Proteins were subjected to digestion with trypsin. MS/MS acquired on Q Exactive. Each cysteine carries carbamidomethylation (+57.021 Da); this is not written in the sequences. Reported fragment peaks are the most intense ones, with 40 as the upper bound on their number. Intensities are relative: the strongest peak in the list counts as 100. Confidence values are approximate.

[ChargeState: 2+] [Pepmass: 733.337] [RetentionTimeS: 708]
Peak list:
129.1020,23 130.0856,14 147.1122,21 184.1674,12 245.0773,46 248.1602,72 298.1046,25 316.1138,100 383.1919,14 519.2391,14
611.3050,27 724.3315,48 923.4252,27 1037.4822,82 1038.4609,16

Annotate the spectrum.
147.1122 -> y1 +K, 248.1602 -> y2 +T, 923.4252 -> y8, 1037.4822 -> y9 +N, 519.2391 -> y9 2+, 611.3050 -> y11 2+ +AL, 245.0773 -> b2 +ED, 316.1138 -> b3 +A, 129.1020 -> y1-H2O, 130.0856 -> y1-NH3, 298.1046 -> b3-H2O, 724.3315 -> prec-H2O 2+

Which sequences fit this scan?
* EDALNDTKDSETK (0.99)

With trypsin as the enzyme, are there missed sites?
The number of missed sites is 1: after K8.